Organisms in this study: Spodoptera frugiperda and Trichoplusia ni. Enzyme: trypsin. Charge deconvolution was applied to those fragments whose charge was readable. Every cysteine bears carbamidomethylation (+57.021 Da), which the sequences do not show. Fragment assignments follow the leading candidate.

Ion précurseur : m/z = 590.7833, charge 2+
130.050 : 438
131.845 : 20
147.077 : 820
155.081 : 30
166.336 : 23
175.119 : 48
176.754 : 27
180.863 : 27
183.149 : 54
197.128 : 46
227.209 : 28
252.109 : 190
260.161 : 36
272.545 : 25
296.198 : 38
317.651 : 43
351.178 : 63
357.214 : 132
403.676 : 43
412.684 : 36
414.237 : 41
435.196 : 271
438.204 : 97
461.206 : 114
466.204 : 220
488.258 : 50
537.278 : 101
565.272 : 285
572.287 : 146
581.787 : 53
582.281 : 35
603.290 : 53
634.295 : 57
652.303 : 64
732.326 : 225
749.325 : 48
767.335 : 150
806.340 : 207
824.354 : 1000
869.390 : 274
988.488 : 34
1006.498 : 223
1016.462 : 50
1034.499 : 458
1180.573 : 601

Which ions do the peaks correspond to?
147.077  y1 +Q
260.161  y2 +L
357.214  y3 +P
414.237  y4 +G
252.109  b2 +HN
351.178  b3 +V
466.204  b4 +D
565.272  b5 +V
652.303  b6 +S
767.335  b7 +N[Deamidated]
824.354  b8 +G
412.684  b8 2+
461.206  b9 2+ +P
1034.499  b10 +L
130.050  y1-NH3
634.295  b6-H2O
317.651  b6-H2O 2+
749.325  b7-H2O
806.340  b8-H2O
403.676  b8-H2O 2+
537.278  a5
1006.498  a10
581.787  prec-H2O 2+
155.081  internal GP

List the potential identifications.
#1 HNVDVSN[Deamidated]GPLQ	99%